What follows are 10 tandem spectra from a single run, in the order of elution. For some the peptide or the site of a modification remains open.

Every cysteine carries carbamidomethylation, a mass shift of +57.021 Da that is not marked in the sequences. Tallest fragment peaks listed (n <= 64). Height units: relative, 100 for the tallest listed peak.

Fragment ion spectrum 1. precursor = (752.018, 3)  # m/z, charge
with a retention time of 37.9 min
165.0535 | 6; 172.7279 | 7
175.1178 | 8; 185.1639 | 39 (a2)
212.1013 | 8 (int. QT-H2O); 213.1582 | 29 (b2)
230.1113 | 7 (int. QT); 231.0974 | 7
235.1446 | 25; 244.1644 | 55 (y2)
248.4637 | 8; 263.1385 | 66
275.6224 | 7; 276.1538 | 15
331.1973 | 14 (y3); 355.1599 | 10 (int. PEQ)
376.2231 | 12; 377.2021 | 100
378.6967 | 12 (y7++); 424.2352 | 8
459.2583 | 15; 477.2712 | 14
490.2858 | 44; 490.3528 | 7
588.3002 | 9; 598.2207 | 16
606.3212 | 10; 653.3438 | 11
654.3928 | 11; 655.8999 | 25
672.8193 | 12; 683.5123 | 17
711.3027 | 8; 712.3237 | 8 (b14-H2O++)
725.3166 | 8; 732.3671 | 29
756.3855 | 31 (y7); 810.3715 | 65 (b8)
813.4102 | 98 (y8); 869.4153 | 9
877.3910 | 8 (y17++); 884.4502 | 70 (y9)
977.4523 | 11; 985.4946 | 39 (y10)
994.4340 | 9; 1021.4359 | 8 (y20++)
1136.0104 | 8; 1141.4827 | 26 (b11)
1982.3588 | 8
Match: VLSSNHGDPSM[+15.9949]QTAGPEQASPK
Match probability: 0.90

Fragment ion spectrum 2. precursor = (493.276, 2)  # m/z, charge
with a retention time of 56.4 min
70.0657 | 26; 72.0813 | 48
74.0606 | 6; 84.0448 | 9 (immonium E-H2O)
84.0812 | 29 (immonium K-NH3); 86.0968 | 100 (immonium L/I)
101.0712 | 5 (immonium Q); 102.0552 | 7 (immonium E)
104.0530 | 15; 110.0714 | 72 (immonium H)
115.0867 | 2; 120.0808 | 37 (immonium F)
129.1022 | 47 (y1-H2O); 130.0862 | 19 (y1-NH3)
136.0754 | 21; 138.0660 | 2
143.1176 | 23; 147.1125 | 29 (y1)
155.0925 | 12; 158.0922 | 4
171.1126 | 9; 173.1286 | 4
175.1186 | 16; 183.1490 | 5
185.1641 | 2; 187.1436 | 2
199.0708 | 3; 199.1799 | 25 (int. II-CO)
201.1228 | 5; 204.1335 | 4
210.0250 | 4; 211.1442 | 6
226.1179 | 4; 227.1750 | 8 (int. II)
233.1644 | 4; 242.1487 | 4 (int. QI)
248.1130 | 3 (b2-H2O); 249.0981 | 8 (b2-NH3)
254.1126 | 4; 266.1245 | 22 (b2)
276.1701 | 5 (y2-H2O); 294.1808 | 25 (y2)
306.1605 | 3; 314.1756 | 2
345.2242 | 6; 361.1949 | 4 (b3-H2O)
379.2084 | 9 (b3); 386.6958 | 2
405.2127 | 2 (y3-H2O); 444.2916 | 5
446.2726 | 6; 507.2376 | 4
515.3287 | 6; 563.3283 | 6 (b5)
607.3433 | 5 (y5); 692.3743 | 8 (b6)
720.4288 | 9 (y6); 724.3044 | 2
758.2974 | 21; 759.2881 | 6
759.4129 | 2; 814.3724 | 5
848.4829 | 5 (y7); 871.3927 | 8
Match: HQIIAEFK
Match probability: 0.99

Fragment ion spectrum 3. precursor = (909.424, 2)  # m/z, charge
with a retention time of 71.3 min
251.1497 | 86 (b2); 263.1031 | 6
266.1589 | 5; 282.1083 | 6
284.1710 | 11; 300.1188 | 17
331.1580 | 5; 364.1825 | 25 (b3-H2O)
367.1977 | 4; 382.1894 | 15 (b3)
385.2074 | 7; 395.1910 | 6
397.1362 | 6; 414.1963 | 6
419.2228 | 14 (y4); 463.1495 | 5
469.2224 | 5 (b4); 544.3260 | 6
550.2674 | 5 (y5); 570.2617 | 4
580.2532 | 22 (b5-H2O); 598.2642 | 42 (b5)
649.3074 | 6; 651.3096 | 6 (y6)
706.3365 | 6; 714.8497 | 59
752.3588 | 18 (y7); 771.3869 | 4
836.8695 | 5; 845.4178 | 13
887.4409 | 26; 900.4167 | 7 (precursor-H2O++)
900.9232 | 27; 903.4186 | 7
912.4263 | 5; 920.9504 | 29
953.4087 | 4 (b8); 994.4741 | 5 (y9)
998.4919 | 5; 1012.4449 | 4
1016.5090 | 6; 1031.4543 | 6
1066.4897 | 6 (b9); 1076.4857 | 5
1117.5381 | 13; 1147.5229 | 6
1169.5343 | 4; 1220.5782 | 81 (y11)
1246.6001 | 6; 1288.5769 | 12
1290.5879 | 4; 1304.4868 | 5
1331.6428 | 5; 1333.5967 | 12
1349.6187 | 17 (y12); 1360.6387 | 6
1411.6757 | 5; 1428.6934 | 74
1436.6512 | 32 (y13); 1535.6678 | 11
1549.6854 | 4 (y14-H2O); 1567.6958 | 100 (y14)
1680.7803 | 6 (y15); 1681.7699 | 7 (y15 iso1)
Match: HIMSEPEEITTMSGQK
Match probability: 0.99

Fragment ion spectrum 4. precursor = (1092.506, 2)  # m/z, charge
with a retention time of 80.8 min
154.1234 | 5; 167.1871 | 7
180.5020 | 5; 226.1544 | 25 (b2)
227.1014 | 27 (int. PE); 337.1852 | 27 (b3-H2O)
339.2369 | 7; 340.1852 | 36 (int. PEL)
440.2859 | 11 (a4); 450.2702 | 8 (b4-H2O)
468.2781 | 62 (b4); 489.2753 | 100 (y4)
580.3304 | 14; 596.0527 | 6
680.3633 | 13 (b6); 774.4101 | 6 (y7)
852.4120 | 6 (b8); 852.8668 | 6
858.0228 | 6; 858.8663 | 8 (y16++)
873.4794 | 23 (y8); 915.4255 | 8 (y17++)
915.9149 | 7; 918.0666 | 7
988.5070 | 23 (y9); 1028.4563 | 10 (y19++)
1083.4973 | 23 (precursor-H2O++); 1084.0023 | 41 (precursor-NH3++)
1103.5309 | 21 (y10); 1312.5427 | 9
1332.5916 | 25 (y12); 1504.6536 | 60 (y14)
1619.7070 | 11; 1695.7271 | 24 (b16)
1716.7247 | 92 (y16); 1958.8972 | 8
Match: KPELPDGDNDDDVVADISNR
Match probability: 0.99

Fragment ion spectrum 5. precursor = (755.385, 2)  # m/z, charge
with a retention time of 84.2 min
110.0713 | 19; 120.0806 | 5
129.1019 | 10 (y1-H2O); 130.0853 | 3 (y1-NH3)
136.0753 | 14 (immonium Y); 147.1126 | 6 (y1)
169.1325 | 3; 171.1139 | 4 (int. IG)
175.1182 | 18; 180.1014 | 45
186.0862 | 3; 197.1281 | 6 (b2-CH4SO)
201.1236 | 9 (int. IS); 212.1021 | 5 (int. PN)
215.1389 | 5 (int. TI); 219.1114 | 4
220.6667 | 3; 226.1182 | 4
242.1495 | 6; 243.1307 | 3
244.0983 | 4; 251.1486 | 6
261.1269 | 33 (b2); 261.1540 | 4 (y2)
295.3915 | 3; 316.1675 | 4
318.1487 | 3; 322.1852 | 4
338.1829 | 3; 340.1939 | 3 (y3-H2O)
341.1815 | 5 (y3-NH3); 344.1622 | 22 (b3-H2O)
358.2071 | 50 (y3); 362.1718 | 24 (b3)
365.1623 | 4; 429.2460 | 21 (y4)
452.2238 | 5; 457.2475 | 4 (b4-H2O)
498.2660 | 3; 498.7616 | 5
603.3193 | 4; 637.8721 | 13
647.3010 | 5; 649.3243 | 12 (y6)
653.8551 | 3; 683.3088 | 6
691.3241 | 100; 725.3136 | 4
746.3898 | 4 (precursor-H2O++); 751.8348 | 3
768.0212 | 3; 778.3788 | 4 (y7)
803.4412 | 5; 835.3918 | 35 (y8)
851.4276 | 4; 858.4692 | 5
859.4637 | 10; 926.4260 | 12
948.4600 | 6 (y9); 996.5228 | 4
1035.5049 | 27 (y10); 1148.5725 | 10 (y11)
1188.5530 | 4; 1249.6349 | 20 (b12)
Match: IM[+15.9949]TISIGEGYAPNK
Match probability: 0.99

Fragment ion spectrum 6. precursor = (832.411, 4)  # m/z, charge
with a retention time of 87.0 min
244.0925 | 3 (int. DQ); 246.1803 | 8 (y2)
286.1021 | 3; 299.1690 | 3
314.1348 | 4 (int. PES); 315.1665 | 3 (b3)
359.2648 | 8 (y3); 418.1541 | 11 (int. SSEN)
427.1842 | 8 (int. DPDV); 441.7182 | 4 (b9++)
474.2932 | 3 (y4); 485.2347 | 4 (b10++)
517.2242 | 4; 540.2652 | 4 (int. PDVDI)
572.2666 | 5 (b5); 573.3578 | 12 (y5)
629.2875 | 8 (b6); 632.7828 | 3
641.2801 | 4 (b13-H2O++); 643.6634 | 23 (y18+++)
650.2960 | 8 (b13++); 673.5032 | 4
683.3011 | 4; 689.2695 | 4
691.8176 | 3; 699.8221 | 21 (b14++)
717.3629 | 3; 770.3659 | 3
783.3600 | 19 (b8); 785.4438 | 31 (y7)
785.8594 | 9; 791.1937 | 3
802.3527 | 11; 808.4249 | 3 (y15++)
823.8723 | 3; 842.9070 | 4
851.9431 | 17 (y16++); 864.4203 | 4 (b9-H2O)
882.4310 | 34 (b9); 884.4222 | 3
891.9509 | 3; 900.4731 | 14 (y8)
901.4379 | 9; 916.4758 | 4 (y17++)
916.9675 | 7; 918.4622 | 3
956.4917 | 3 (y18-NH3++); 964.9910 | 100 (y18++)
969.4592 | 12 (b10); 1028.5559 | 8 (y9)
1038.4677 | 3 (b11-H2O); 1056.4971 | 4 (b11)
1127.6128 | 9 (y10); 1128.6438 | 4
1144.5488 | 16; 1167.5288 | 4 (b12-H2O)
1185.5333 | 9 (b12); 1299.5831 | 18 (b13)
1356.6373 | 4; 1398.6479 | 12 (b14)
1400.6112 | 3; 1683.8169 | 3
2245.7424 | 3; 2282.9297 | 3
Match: KADQEGPGVSSENVPESSSSNIVKDPDVDIVK
Match probability: 0.99

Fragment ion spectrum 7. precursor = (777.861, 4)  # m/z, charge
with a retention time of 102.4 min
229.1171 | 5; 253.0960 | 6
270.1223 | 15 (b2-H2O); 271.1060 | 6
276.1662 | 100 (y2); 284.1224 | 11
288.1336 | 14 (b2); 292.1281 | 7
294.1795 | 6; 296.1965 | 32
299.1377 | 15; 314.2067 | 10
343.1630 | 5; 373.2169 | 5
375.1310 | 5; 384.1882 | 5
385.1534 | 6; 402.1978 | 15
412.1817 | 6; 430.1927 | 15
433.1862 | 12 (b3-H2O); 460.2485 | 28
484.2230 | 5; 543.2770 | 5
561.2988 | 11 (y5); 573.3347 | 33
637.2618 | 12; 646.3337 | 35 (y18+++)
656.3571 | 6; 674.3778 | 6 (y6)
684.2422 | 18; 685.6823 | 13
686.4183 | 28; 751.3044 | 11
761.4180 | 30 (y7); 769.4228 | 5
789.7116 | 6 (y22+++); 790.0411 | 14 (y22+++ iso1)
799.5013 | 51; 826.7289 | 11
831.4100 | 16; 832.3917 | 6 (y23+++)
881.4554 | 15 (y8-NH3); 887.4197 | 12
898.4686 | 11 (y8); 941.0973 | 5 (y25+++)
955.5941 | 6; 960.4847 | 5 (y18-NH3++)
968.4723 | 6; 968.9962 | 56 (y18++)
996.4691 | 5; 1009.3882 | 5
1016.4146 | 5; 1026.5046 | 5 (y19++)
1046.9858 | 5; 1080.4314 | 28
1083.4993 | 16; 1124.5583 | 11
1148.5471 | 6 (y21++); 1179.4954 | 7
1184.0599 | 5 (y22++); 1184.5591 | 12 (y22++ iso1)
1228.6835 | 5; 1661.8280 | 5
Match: WTYYQAEDDPGREQTGLEAHSLGLDTR
Match probability: 0.90

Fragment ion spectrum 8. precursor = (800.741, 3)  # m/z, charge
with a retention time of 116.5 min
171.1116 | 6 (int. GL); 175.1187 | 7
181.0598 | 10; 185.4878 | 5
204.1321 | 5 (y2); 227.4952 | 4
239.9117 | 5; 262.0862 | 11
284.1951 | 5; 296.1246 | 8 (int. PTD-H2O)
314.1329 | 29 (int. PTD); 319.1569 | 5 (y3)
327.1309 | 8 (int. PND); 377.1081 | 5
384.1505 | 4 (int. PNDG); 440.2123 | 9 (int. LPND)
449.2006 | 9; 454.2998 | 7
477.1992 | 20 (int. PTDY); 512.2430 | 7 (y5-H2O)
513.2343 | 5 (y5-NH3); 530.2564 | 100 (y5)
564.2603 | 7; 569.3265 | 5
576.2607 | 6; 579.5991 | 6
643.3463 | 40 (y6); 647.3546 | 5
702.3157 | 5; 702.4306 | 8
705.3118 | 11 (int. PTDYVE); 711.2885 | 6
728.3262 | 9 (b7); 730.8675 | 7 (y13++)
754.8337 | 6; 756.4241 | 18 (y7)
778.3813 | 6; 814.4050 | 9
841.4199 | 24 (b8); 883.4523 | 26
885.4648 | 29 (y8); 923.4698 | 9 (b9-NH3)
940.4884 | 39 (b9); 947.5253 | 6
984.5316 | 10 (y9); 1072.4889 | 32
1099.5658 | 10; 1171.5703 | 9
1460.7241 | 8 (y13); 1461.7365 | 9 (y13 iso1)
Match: NNKGEQGLVPTDYVEILPNDGK
Match probability: 0.90

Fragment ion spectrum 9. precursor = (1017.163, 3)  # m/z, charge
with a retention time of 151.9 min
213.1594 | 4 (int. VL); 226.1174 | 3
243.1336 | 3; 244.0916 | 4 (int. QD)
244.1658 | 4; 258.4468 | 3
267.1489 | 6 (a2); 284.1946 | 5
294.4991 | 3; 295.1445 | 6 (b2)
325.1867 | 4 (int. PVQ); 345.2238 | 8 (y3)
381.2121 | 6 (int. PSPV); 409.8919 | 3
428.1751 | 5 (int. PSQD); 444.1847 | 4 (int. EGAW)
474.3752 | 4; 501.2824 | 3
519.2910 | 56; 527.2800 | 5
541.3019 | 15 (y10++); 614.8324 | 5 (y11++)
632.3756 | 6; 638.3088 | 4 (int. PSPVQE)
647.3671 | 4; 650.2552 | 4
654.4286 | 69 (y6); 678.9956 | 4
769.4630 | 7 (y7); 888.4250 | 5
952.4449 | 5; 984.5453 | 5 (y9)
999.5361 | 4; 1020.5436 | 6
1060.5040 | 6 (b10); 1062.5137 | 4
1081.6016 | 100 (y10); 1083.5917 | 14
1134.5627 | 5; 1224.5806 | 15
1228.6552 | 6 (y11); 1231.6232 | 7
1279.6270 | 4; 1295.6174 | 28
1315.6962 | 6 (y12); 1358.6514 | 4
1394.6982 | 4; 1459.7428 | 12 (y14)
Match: FFPSPVQEGAWESQGSSFPSQDPVLGLR
Match probability: 0.90
Probable second peptide in the scan: IIGLDQVAGM[+15.9949]SETALPGAFK, 2+, precursor 1017.53. Ions: 284.1946: b3, 519.2910: y5, 632.3756: y6, 1394.6982: y14

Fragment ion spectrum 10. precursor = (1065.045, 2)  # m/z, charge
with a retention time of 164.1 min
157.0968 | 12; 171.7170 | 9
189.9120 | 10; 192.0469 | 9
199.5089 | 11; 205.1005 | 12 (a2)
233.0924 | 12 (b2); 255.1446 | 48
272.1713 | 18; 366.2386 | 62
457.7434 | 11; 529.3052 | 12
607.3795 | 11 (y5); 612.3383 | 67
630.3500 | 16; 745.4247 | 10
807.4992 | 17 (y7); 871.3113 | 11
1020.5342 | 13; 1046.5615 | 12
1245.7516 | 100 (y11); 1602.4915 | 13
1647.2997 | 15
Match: TMADSSYQPEVISILSFLK
Match probability: 0.60

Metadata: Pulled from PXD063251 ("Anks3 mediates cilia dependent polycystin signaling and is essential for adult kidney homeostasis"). Biological source: Mus musculus. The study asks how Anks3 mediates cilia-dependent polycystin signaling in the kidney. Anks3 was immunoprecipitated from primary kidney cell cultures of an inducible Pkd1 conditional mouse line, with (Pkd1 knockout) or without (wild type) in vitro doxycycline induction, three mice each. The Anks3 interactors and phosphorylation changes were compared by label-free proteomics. Conditions of this sample: strain: Pkd1 flox/flox; Pax8rtTA; TetOCre; material: primary kidney cell culture; extract: anti-Anks3 immunoprecipitate, 75 kDa gel band. Protein digestion was performed with trypsin. Which instrument? Q Exactive Plus.